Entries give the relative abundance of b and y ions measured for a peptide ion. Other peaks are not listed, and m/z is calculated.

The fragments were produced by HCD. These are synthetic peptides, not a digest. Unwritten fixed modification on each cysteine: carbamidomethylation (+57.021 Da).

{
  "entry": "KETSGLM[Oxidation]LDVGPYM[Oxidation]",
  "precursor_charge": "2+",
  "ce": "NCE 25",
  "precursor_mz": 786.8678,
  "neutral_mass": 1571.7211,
  "mzs": [166.053,329.117,359.193,426.169,446.225,483.191,574.287,582.259,616.330,622.813,697.286,704.345,763.365,810.370,876.450,957.406,991.477,1090.545,1147.566],
  "intensities": [520,120,30,720,40,1000,40,210,170,70,130,70,130,80,150,60,180,480,390],
  "assignment": ["y1","y2","b3","y3","b4","y4","b11^2","y5","b6","b12^2","y6","b13^2","b7","y7","b8","y8","b9","b10","b11"]
}

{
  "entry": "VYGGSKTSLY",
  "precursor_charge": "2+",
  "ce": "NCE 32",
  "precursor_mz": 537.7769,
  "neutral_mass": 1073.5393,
  "mzs": [182.081,263.139,295.165,320.160,377.182,483.245,488.243,592.309,611.340,693.357,698.372,755.393,780.389,812.415,893.473,975.478],
  "intensities": [450,300,70,40,10,20,30,20,90,30,60,110,90,1000,50,270],
  "assignment": ["y1","b2","y2","b3","b4","y4","y9^2","b6","y5","b7","y6","y7","b8","y8","b9","y9"]
}

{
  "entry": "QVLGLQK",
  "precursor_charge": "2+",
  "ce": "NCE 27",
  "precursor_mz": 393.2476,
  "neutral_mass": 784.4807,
  "mzs": [147.113,228.134,275.171,279.684,341.218,388.255,445.277,558.361,639.382,657.429],
  "intensities": [200,80,160,220,10,110,1000,760,30,60],
  "assignment": ["y1","b2","y2","y5^2","b3","y3","y4","y5","b6","y6"]
}

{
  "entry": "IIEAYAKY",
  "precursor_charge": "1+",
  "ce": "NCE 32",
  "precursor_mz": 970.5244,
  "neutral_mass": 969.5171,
  "mzs": [182.081,227.175,310.176,356.218,381.213,427.255,544.277,590.318,615.314,661.356,744.356,789.451,857.440],
  "intensities": [20,820,690,960,340,1000,230,220,190,110,150,30,50],
  "assignment": ["y1","b2","y2","b3","y3","b4","y4","b5","y5","b6","y6","b7","y7"]
}

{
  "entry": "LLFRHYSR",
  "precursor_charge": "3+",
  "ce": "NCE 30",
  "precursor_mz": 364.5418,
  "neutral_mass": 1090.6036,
  "mzs": [175.119,227.175,262.151,281.640,359.691,425.214,433.225,489.767,562.273],
  "intensities": [140,20,70,80,60,190,880,1000,200],
  "assignment": ["y1","b2","y2","y4^2","y5^2","y3","y6^2","y7^2","y4"]
}

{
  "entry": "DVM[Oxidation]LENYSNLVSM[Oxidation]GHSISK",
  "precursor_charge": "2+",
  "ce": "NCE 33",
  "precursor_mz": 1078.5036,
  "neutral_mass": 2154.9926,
  "mzs": [147.113,215.103,234.145,362.138,434.261,475.222,571.320,604.265,628.341,718.308,775.377,841.396,862.409,881.371,961.477,971.456,1074.561,1188.604,1195.530,1275.636,1438.699,1552.742,1681.785],
  "intensities": [40,160,190,1000,190,270,50,150,240,50,60,50,460,200,280,60,150,140,70,270,130,150,50],
  "assignment": ["y1","b2","y2","b3","y4","b4","y5","b5","y6","b6","y7","y15^2","y8","b7","y9","y17^2","y10","y11","b10","y12","y13","y14","y15"]
}

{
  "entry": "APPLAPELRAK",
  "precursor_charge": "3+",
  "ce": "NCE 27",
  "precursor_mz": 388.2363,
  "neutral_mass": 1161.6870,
  "mzs": [147.113,169.097,244.171,266.150,357.219,374.251,379.234,392.737,449.279,450.271,473.279,487.335,497.806,546.332,547.324,616.378,713.430,784.468,897.552],
  "intensities": [10,310,120,20,340,30,90,240,50,20,10,140,1000,160,20,60,890,590,140],
  "assignment": ["y1","b2","y4^2","b3","y6^2","y3","b4","y7^2","y8^2","b5","b9^2","y4","y9^2","y10^2","b6","y5","y6","y7","y8"]
}

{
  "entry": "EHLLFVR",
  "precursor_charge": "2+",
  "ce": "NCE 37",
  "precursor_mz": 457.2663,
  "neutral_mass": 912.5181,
  "mzs": [175.119,247.142,267.109,274.187,380.193,392.745,421.256,534.340,647.424,784.483],
  "intensities": [467,100,600,111,167,100,333,844,1000,22],
  "assignment": ["y1","b4^2","b2","y2","b3","y6^2","y3","y4","y5","y6"]
}

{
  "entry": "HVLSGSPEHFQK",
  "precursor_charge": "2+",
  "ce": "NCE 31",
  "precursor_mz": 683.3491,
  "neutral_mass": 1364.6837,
  "mzs": [147.113,237.135,275.171,350.219,422.240,437.251,472.733,494.272,508.743,546.267,559.299,581.304,610.296,614.820,688.341,785.394,807.400,872.426,929.448,944.458,1016.480,1091.527,1129.564,1228.632],
  "intensities": [30,1000,70,110,110,30,130,20,10,70,160,50,100,30,10,190,100,60,130,60,320,50,970,170],
  "assignment": ["y1","b2","y2","b3","y3","b4","b9^2","b5","y9^2","b10^2","y4","b6","b11^2","y11^2","y5","y6","b8","y7","y8","b9","y9","b10","y10","y11"]
}

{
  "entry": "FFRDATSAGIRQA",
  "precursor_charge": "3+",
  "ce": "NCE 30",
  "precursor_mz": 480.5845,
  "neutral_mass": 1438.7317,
  "mzs": [218.114,272.664,283.640,308.182,369.682,374.215,487.299,544.320,566.272,611.820,615.357,637.309,702.389,738.357,803.437,825.389,874.474,896.426,953.448],
  "intensities": [36,18,18,36,36,232,196,1000,54,18,322,71,250,107,18,179,54,36,54],
  "assignment": ["y2","y5^2","b4^2","y6^2","b6^2","y3","y4","y5","b4","b11^2","y6","b5","y7","b6","y8","b7","y9","b8","b9"]
}

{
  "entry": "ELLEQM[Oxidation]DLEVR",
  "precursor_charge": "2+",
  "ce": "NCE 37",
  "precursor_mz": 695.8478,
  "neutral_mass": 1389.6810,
  "mzs": [175.119,243.134,274.187,356.218,389.692,403.230,453.721,485.261,516.314,613.319,631.341,760.355,778.376,906.435,1035.478,1148.562],
  "intensities": [390,1000,700,70,20,330,20,20,600,30,420,10,200,190,190,70],
  "assignment": ["y1","b2","y2","b3","y6^2","y3","y7^2","b4","y4","b5","y5","b6","y6","y7","y8","y9"]
}

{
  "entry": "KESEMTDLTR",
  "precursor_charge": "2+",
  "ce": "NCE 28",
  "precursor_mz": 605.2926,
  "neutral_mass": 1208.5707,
  "mzs": [175.119,258.145,389.251,736.366,821.335,865.408,952.440,1081.483],
  "intensities": [167,83,250,250,167,167,1000,667],
  "assignment": ["y1","b2","y3","y6","b7","y7","y8","y9"]
}

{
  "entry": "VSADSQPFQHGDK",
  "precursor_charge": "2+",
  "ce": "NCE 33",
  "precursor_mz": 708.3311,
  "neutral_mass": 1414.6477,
  "mzs": [147.113,187.108,258.145,262.140,319.161,373.172,414.704,456.220,460.204,522.249,579.762,584.279,588.262,615.281,658.797,731.347,828.400,956.458,1043.490,1097.501,1158.517,1229.555,1316.587],
  "intensities": [40,170,20,20,120,120,40,260,40,40,50,60,40,80,130,70,1000,20,150,10,110,90,60],
  "assignment": ["y1","b2","b3","y2","y3","b4","y7^2","y4","b5","y9^2","y10^2","y5","b6","y11^2","y12^2","y6","y7","y8","y9","b10","y10","y11","y12"]
}